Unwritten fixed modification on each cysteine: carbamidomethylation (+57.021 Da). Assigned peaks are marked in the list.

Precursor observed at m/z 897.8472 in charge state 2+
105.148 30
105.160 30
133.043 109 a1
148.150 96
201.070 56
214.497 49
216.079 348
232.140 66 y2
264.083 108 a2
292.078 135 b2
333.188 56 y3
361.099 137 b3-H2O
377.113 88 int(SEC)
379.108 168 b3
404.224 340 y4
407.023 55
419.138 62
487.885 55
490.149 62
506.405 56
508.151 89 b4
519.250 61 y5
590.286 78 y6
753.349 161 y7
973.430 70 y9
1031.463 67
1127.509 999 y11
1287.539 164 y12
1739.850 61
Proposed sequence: CMSECPGGYYADATGR, confident, 99%
Modifications: only the fixed ones; Matched intensity: 73%; Bonds covered: 11 of 15; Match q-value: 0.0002; Measured neutral mass: 1793.680 Da

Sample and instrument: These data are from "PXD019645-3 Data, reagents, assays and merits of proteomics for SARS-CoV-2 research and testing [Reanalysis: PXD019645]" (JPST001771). Sample details: material: cells. The proteins had been digested by trypsin. Which instrument? Orbitrap Fusion Lumos.